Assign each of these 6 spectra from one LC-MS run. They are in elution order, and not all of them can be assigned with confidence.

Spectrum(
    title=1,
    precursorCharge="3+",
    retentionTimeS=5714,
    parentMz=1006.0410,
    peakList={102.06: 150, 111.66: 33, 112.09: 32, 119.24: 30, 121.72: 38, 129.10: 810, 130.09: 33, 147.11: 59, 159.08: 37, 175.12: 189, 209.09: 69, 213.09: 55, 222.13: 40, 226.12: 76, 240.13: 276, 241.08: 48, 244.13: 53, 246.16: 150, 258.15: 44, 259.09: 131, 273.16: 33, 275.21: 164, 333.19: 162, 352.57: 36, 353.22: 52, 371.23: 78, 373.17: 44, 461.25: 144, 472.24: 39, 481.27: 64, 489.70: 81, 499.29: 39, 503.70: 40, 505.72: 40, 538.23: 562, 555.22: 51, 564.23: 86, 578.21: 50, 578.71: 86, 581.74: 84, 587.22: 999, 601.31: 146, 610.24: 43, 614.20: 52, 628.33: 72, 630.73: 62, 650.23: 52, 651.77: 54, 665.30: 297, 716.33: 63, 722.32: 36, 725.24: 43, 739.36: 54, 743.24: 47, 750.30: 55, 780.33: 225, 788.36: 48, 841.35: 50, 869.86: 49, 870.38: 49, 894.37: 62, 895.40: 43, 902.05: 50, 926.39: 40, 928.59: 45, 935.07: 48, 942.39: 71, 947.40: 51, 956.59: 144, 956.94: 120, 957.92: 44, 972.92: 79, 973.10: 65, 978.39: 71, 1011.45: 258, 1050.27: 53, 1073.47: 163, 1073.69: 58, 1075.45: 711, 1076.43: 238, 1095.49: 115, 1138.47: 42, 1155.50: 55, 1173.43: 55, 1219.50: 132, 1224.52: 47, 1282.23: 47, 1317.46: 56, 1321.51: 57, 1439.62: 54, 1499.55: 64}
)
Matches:
1. EKLQEEGGGS[Phospho]DEEETGSPS[Phospho]EDGM[Oxidation]QSAR picked at isotope +1, 0.95
Monoisotopic mass: 3014.1009 Da
Neutral mass: 3015.101 Da (M+1 peak)
Explained peaks: 175.12 is y1, 246.16 is y2, 333.19 is y3, 461.25 is y4, 665.30 is y6, 780.33 is y7, 1173.43 is y10, 587.22 is y10 2+, 630.73 is y11 2+, 258.15 is b2, 371.23 is b3, 499.29 is b4, 628.33 is b5, 716.33 is y7-CH4SO, 978.39 is y9-H3PO4, 489.70 is y9-H3PO4 2+, 1075.45 is y10-H3PO4, 538.23 is y10-H3PO4 2+, 555.22 is y10-CH4SO 2+, 578.21 is y10-H2O 2+, 578.71 is y10-NH3 2+, 581.74 is y11-H3PO4 2+, 1219.50 is y12-H3PO4, 650.23 is y12-H2O 2+, 240.13 is b2-H2O, 353.22 is b3-H2O, 481.27 is b4-H2O, 739.36 is b6-H2O, 1321.51 is b12-H2O, 750.30 is b14-H3PO4 2+, 102.06 is a1, 159.08 is int TG, 241.08 is int EE-H2O, 259.09 is int EE, 112.09 is R-NH3 immonium

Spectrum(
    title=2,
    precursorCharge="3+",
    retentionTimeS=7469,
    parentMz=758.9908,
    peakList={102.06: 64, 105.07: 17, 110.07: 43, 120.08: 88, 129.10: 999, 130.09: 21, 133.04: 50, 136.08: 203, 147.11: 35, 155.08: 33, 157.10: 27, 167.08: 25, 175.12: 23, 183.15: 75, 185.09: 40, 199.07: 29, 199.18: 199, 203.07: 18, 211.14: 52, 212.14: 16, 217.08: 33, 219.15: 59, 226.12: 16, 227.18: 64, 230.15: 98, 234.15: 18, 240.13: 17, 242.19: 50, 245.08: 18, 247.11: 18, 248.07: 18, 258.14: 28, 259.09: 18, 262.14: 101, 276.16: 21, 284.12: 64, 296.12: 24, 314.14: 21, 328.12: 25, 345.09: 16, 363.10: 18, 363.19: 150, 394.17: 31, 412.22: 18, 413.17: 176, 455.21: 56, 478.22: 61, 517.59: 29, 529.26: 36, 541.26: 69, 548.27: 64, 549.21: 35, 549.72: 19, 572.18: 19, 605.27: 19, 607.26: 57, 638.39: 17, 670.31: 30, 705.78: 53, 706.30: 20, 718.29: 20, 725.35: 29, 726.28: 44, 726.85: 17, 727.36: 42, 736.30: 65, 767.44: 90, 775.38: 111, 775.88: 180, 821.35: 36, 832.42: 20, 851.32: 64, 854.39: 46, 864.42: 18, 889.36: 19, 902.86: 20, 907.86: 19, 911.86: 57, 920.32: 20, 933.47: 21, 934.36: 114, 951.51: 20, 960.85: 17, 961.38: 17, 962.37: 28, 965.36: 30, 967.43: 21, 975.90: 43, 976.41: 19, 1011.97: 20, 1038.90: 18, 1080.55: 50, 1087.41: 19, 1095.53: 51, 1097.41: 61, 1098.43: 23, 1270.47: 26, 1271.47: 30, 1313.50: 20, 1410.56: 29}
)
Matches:
1. LLKPGEEPSEYT[Phospho]DEEDTKD, 0.99
Monoisotopic mass: 2273.9464 Da
Neutral mass: 2273.951 Da
Peptide ends: one end was not made by the enzyme
Explained peaks: 262.14 is y2, 363.19 is y3, 478.22 is y4, 607.26 is y5, 736.30 is y6, 851.32 is y7, 960.85 is y16 2+, 227.18 is b2, 638.39 is b6, 767.44 is b7, 951.51 is b9, 1080.55 is b10, 718.29 is y6-H2O, 934.36 is y8-H3PO4, 1097.41 is y9-H3PO4, 549.21 is y9-H3PO4 2+, 1313.50 is y11-H3PO4, 1410.56 is y12-H3PO4, 705.78 is y12-H3PO4 2+, 911.86 is y16-H3PO4 2+, 975.90 is y17-H3PO4 2+, 199.18 is a2, 284.12 is int PGE, 296.12 is int EPS-H2O, 314.14 is int EPS, 412.22 is int KPGE, 413.17 is int PGEE, 102.06 is E immonium, 136.08 is Y immonium

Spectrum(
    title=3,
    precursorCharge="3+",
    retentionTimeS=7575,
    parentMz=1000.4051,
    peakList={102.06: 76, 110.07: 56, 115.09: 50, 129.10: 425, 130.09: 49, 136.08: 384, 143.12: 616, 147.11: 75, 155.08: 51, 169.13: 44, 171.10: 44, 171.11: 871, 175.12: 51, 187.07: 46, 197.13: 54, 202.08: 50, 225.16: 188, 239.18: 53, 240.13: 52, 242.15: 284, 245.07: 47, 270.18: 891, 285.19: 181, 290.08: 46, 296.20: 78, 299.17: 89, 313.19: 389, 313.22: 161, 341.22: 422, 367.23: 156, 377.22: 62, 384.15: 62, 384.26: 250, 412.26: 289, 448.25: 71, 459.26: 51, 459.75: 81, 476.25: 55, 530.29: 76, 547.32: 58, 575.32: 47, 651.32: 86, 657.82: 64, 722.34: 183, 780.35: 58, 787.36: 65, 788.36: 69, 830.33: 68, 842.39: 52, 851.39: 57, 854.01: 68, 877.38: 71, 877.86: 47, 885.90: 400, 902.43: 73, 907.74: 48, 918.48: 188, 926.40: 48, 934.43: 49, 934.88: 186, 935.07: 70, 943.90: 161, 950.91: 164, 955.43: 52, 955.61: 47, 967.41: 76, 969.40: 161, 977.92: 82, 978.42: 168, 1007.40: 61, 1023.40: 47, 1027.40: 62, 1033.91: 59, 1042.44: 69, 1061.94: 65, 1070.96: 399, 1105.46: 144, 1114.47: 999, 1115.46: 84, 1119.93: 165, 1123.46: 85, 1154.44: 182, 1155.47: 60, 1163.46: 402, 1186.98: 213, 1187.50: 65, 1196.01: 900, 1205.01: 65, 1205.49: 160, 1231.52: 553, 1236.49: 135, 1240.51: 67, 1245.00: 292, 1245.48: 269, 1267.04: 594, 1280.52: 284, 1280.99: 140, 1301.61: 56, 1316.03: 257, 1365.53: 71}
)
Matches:
1. GLVAAYSGES[Phospho]DS[Phospho]EEEQERGGPEREEK picked at isotope +1, 0.80
2. GLVAAYS[Phospho]GESDS[Phospho]EEEQERGGPEREEK picked at isotope +1, 0.10
Neutral mass: 2998.193 Da (M+1 peak)
Explained peaks, taking the likeliest candidate: 147.11 is y1, 657.82 is y11 2+, 722.34 is y12 2+, 851.39 is y14 2+, 934.88 is y15 2+, 171.11 is b2, 270.18 is b3, 341.22 is b4, 412.26 is b5, 575.32 is b6, 129.10 is y1-H2O, 130.09 is y1-NH3, 842.39 is y14-H2O 2+, 885.90 is y15-H3PO4 2+, 1119.93 is y19-H3PO4 2+, 1163.46 is y20-H3PO4 2+, 1245.00 is y21-H3PO4 2+, 1280.52 is y22-H3PO4 2+, 1316.03 is y23-H3PO4 2+, 143.12 is a2, 313.22 is a4, 384.26 is a5, 547.32 is a6, 967.41 is precursor-H3PO4 3+, 242.15 is int VAA, 102.06 is E immonium, 136.08 is Y immonium

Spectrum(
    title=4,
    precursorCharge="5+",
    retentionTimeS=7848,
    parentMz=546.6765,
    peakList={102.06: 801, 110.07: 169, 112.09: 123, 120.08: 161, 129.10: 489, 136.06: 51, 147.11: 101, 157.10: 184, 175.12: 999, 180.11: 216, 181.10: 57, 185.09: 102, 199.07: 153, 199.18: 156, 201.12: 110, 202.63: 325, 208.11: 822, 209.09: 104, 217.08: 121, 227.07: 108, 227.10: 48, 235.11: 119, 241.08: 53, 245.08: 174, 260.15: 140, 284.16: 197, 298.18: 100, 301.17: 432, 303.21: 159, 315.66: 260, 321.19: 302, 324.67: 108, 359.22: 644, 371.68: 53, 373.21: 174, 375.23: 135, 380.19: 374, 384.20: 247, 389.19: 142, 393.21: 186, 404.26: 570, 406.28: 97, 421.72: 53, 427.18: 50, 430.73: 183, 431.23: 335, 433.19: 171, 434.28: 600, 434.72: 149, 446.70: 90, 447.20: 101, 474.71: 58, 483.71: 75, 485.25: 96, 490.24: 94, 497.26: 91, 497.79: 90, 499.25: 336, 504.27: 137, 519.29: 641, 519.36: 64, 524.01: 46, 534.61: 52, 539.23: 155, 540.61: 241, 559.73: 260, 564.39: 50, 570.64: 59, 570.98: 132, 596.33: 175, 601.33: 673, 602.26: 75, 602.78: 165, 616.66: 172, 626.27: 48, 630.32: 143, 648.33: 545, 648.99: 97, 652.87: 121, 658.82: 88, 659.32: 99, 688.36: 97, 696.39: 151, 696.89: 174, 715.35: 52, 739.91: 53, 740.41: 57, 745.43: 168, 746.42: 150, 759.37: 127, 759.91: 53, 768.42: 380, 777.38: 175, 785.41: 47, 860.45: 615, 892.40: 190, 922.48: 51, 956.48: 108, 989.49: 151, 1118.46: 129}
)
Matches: unidentified
Neutral mass: 2728.346 Da

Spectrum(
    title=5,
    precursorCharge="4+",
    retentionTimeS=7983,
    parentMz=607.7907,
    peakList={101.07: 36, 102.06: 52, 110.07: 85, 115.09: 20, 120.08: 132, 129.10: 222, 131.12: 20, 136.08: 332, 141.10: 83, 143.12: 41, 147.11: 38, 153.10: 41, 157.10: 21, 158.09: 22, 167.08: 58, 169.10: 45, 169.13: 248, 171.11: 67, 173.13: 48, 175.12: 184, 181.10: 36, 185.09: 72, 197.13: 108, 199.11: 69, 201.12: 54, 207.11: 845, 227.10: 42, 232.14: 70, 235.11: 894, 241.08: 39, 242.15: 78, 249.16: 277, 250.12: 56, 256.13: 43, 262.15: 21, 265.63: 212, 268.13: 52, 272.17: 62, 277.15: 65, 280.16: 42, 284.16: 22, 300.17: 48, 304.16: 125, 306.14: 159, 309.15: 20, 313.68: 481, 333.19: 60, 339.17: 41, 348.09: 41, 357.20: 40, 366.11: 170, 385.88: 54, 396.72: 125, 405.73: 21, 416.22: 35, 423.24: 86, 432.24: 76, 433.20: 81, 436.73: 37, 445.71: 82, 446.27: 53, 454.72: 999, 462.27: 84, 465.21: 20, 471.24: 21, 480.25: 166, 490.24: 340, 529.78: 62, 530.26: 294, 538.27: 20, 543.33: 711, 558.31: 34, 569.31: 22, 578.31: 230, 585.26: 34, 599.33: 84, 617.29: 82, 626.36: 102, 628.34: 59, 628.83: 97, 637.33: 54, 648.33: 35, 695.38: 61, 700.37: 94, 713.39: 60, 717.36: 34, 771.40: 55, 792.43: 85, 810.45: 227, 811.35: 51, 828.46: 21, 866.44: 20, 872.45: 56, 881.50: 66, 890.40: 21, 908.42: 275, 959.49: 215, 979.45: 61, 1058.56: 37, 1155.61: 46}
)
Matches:
1. YIKENS[Phospho]PC[Carbamidomethyl]VTPVSTATHSLSR picked at isotope +1, 0.98
Monoisotopic mass: 2426.1301 Da
Neutral mass: 2427.134 Da (M+1 peak)
Explained peaks: 175.12 is y1, 262.15 is y2, 462.27 is y4, 599.33 is y5, 300.17 is y5 2+, 700.37 is y6, 771.40 is y7, 872.45 is y8, 436.73 is y8 2+, 959.49 is y9, 480.25 is y9 2+, 1058.56 is y10, 529.78 is y10 2+, 1155.61 is y11, 578.31 is y11 2+, 385.88 is y11 3+, 628.83 is y12 2+, 538.27 is y15 3+, 890.40 is y16 2+, 277.15 is b2, 648.33 is b5, 158.09 is y1-NH3, 471.24 is y9-H2O 2+, 569.31 is y11-H2O 2+, 717.36 is b6-H3PO4, 249.16 is a2, 284.16 is int PVS, 102.06 is E immonium, 110.07 is H immonium, 136.08 is Y immonium

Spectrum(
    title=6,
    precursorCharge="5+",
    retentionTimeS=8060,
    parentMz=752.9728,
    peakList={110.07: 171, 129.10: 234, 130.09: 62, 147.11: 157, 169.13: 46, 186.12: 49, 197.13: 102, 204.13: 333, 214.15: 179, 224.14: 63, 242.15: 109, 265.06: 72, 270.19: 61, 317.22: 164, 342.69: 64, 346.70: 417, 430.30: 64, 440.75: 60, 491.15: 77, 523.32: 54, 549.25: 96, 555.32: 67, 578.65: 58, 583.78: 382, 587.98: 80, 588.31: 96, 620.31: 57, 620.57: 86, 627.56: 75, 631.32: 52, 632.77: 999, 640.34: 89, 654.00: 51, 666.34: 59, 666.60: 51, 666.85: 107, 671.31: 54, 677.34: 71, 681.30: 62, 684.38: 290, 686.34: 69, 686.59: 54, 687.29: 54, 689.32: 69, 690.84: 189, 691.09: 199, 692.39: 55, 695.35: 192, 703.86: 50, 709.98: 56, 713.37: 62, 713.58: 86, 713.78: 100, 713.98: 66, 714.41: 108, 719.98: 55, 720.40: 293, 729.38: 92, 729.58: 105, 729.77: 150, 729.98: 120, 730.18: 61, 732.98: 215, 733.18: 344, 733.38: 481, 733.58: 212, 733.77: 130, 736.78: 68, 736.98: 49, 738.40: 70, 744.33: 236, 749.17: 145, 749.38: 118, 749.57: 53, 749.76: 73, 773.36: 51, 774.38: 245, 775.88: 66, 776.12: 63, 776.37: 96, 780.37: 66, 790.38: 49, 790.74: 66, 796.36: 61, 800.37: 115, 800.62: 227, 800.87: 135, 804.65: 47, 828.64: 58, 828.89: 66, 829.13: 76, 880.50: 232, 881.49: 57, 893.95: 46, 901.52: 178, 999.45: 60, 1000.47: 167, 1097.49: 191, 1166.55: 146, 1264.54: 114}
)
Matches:
1. QRRPAT[Phospho]PKKPVGEVHS[Phospho]QFSTGHANSPC[Carbamidomethyl]TIIIGK picked at isotope +2, 0.30
2. QRRPAT[Phospho]PKKPVGEVHSQFSTGHANS[Phospho]PC[Carbamidomethyl]TIIIGK picked at isotope +2, 0.30
3. QRRPAT[Phospho]PKKPVGEVHSQFS[Phospho]TGHANSPC[Carbamidomethyl]TIIIGK picked at isotope +2, 0.15
4. QRRPAT[Phospho]PKKPVGEVHS[Phospho]QFSTGHAN[Deamidated]SPC[Carbamidomethyl]TIIIGK picked at isotope +1, 0.10
5. other, 0.15
Neutral mass: 3759.828 Da (M+2 peak)
Explained peaks, taking the likeliest candidate: 147.11 is y1, 204.13 is y2, 317.22 is y3, 430.30 is y4, 901.52 is y8, 587.98 is b15 3+, 129.10 is y1-H2O, 130.09 is y1-NH3, 186.12 is y2-H2O, 692.39 is b6-H3PO4, 346.70 is b6-H3PO4 2+, 523.32 is b9-H3PO4 2+, 714.41 is b13-H3PO4 2+, 732.98 is precursor-H3PO4 5+, 749.17 is precursor-NH3 5+, 110.07 is H immonium, 588.31 is b15 3+ isotope, 733.18 is precursor-H3PO4 5+ isotope, 733.38 is precursor-H3PO4 5+ 2nd isotope, 733.58 is precursor-H3PO4 5+ 3rd isotope, 749.38 is precursor-NH3 5+ isotope

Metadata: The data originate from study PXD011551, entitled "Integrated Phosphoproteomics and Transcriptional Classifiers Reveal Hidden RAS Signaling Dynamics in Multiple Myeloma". Organism: Homo sapiens. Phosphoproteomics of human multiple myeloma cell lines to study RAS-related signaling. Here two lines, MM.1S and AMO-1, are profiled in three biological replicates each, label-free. Sample conditions: health: multiple myeloma; strain: MM.1S; extract: phosphopeptide enrichment (Fe3+-IMAC). The enzyme used for digestion was trypsin. Mass spectrometer: Q Exactive Plus. Fragmentation method: HCD.